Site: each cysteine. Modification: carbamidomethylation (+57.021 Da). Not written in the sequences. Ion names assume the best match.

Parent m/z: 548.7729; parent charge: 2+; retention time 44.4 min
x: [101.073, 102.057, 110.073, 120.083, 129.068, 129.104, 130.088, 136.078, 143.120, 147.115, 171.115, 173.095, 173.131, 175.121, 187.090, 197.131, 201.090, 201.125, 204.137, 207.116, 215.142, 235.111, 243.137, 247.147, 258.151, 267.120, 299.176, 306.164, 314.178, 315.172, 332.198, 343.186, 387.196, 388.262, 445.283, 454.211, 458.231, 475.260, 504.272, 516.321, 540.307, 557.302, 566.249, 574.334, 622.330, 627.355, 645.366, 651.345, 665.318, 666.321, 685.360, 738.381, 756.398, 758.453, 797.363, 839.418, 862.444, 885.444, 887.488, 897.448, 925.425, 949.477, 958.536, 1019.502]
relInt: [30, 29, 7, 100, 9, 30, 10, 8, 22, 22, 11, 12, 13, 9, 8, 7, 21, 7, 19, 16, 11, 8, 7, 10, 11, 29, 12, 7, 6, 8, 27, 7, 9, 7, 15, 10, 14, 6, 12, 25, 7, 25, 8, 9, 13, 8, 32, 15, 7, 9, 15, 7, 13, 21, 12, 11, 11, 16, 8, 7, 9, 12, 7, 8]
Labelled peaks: 102.06 [imm. E], 120.08 [imm. F], 129.10 [y1-H2O], 130.09 [y1-NH3], 147.12 [y1], 204.14 [y2], 207.12 [a2], 235.11 [b2], 388.26 [y4], 862.44 [y8], 949.48 [y9]
Proposed sequence: FSDEMVAIGK
Probability: 65%
Neutral mass: 1095.531 Da

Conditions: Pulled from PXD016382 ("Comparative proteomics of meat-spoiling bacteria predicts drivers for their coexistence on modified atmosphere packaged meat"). Recorded for this sample: material: bacterial cells; medium: meat simulation medium; time: exponential growth phase. Cleavage enzyme: trypsin. The peptide ions were fragmented by HCD; the mass spectrometer was Q Exactive HF-X.